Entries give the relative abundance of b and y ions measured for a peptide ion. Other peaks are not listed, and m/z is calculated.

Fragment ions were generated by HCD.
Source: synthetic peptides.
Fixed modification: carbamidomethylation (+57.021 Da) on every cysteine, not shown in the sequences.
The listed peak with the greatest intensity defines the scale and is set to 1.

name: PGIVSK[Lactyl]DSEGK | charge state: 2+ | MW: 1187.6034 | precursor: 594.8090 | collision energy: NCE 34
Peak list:
[147.1128:0.137] <y1>; [155.0815:0.872] <b2>
[204.1343:0.262] <y2>; [268.1656:0.677] <b3>
[333.1768:0.071] <y3>; [367.2340:0.139] <b4>
[411.6956:0.016] <y7^2+>; [420.2089:0.252] <y4>
[454.2660:0.031] <b5>; [461.2298:0.008] <y8^2+>
[535.2358:0.218] <y5>; [654.3821:0.020] <b6>
[735.3519:0.203] <y6>; [769.4091:0.066] <b7>
[822.3840:1.000] <y7>; [921.4524:0.855] <y8>
[985.4836:0.023] <b9>; [1034.5364:0.222] <y9>
[1091.5579:0.633] <y10>
$$$$

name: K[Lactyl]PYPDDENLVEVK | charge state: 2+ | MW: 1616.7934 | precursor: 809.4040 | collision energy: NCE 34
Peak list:
[147.1128:0.360] <y1>; [246.1812:0.312] <y2>
[298.1761:0.318] <b2>; [375.2238:0.143] <y3>
[461.2395:1.000] <b3>; [474.2922:0.109] <y4>
[579.2878:0.112] <y10^2+>; [660.8195:0.042] <y11^2+>
[701.4192:0.049] <y6>; [830.4618:0.062] <y7>
[917.3887:0.066] <b7>; [945.4888:0.066] <y8>
[1031.4316:0.149] <b8>; [1060.5157:0.043] <y9>
[1144.5157:0.115] <b9>; [1157.5685:0.482] <y10>
[1320.6318:0.071] <y11>; [1417.6846:0.041] <y12>
$$$$

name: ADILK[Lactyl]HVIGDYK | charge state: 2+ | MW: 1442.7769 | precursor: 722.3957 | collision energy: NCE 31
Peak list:
[147.1128:0.607] <y1>; [187.0713:0.151] <b2>
[300.1554:0.608] <b3>; [310.1761:1.000] <y2>
[413.2395:0.181] <b4>; [416.2216:0.076] <y7^2+>
[425.2031:0.085] <y3>; [482.2245:0.262] <y4>
[516.2797:0.134] <y8^2+>; [567.8113:0.028] <b10^2+>
[572.8217:0.131] <y9^2+>; [595.3086:0.415] <y5>
[613.3555:0.128] <b5>; [629.3637:0.136] <y10^2+>
[649.3430:0.008] <b11^2+>; [686.8772:0.085] <y11^2+>
[694.3770:0.331] <y6>; [750.4145:0.224] <b6>
[831.4359:0.649] <y7>; [849.4828:0.307] <b7>
[962.5670:0.114] <b8>; [1019.5884:0.020] <b9>
[1031.5520:0.336] <y8>; [1134.6154:0.237] <b10>
[1144.6361:0.132] <y9>; [1257.7201:0.045] <y10>
[1297.6787:0.034] <b11>; [1372.7471:0.003] <y11>
$$$$

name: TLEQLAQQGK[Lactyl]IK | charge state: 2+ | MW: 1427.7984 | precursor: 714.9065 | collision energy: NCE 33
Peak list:
[147.1128:0.521] <y1>; [215.1390:0.523] <b2>
[260.1969:0.211] <y2>; [344.1816:0.159] <b3>
[422.7480:0.057] <y7^2+>; [460.3130:0.052] <y3>
[472.2402:0.081] <b4>; [517.3344:0.292] <y4>
[607.8406:0.053] <y10^2+>; [645.3930:0.211] <y5>
[773.4516:0.344] <y6>; [784.4199:0.091] <b7>
[844.4887:1.000] <y7>; [957.5728:0.432] <y8>
[1085.6313:0.157] <y9>; [1214.6740:0.225] <y10>
$$$$

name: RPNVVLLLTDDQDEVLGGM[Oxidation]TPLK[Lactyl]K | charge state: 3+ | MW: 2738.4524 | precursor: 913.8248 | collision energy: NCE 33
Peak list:
[147.1128:0.304] <y1>; [254.1611:0.049] <b2>
[347.2289:0.294] <y2>; [396.7581:0.058] <b7^2+>
[460.3130:0.046] <y3>; [467.2725:0.055] <b4>
[503.8240:0.094] <b9^2+>; [557.3657:0.683] <y4>
[566.3409:0.260] <b5>; [618.8510:0.043] <b11^2+>
[658.4134:0.109] <y5>; [679.4250:0.542] <b6>
[740.3937:0.182] <b13^2+>; [792.5090:0.773] <b7>
[804.9150:0.075] <b14^2+>; [805.4488:0.048] <y6>
[862.4703:0.188] <y7>; [905.5931:0.846] <b8>
[919.4918:1.000] <y8>; [1006.6407:0.134] <b9>
[1032.5758:0.594] <y9>; [1121.6677:0.194] <b10>
[1131.6442:0.097] <y10>; [1236.6947:0.239] <b11>
[1479.7802:0.113] <b13>; [1608.8228:0.186] <b14>
$$$$

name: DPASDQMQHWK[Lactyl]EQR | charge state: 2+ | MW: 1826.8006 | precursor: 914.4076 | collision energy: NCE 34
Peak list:
[175.1190:0.541] <y1>; [213.0870:0.323] <b2>
[284.1241:0.327] <b3>; [303.1775:0.460] <y2>
[371.1561:0.286] <b4>; [432.2201:0.344] <y3>
[486.1831:0.087] <b5>; [607.7904:0.040] <y8^2+>
[614.2416:0.210] <b6>; [632.3362:0.547] <y4>
[671.8197:0.102] <y9^2+>; [729.3331:0.064] <y10^2+>
[745.2821:0.145] <b7>; [772.8492:0.221] <y11^2+>
[808.3677:0.106] <y12^2+>; [818.4155:0.789] <y5>
[856.8941:0.750] <y13^2+>; [955.4744:1.000] <y6>
[1010.3996:0.107] <b9>; [1083.5330:0.514] <y7>
[1196.4789:0.079] <b10>; [1214.5735:0.494] <y8>
[1342.6321:0.242] <y9>; [1457.6591:0.214] <y10>
[1544.6910:0.294] <y11>
$$$$

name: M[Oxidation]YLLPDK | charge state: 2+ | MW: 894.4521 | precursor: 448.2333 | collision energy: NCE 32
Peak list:
[147.1128:0.470] <y1>; [262.1397:0.144] <y2>
[311.1060:0.214] <b2>; [359.1925:1.000] <y3>
[424.1901:0.392] <b3>; [472.2766:0.406] <y4>
[537.2741:0.030] <b4>; [585.3607:0.291] <y5>
[634.3269:0.005] <b5>; [748.4240:0.080] <y6>
[749.3538:0.012] <b6>
$$$$

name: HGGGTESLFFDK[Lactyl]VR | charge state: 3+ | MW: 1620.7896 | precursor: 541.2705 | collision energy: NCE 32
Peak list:
[175.1190:0.610] <y1>; [195.0876:0.102] <b2>
[252.1091:0.018] <b3>; [274.1874:0.179] <y2>
[309.1306:0.019] <b4>; [313.6301:0.063] <b7^2+>
[368.7030:0.086] <y5^2+>; [370.1721:0.057] <b8^2+>
[410.1783:0.103] <b5>; [442.2372:0.045] <y6^2+>
[474.3035:0.375] <y3>; [539.2208:0.219] <b6>
[589.3304:0.632] <y4>; [626.2529:0.548] <b7>
[736.3988:1.000] <y5>; [739.3369:0.398] <b8>
[883.4672:0.578] <y6>; [886.4053:0.151] <b9>
[996.5513:0.017] <y7>; [1033.4738:0.023] <b10>
[1083.5834:0.020] <y8>; [1148.5007:0.003] <b11>
$$$$

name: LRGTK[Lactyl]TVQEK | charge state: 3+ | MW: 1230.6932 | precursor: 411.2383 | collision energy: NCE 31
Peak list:
[147.1128:0.565] <y1>; [164.1106:0.016] <b3^2+>
[202.6106:0.003] <y3^2+>; [252.1448:0.073] <y4^2+>
[270.1924:0.090] <b2>; [276.1554:0.310] <y2>
[302.6687:0.033] <y5^2+>; [314.6925:0.186] <b5^2+>
[327.2139:0.033] <b3>; [365.2163:0.261] <b6^2+>
[402.7267:0.162] <y6^2+>; [404.2140:0.471] <y3>
[414.7505:0.003] <b7^2+>; [428.2616:0.276] <b4>
[453.2505:0.027] <y7^2+>; [503.2824:0.730] <y4>
[543.3011:0.005] <b9^2+>; [559.8118:0.077] <y9^2+>
[604.3301:1.000] <y5>; [628.3777:0.305] <b5>
[729.4254:0.150] <b6>; [804.4462:0.034] <y6>
[828.4938:0.023] <b7>
$$$$

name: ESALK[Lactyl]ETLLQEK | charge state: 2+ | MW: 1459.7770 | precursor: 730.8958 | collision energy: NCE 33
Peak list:
[147.1128:0.796] <y1>; [217.0819:0.225] <b2>
[276.1554:0.261] <y2>; [288.1190:0.352] <b3>
[404.2140:0.280] <y3>; [517.2980:0.304] <y4>
[630.3821:0.296] <y5>; [731.4298:0.814] <y6>
[860.4724:1.000] <y7>; [1060.5885:0.740] <y8>
[1173.6725:0.262] <y9>
$$$$

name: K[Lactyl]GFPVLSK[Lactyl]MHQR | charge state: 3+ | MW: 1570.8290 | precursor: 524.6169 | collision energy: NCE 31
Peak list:
[175.1190:1.000] <y1>; [258.1448:0.686] <b2>
[303.1775:0.214] <y2>; [386.2001:0.392] <y5^2+>
[405.2133:0.866] <b3>; [429.7162:0.021] <y6^2+>
[440.2365:0.210] <y3>; [486.2582:0.386] <y7^2+>
[535.7924:0.073] <y8^2+>; [571.2769:0.333] <y4>
[584.3188:0.907] <y9^2+>; [601.3344:0.149] <b5>
[657.8530:0.116] <y10^2+>; [686.3637:0.122] <y11^2+>
[714.4185:0.020] <b6>; [771.3930:0.193] <y5>
[801.4505:0.042] <b7>; [858.4250:0.391] <y6>
[971.5091:0.402] <y7>; [1070.5775:0.053] <y8>
$$$$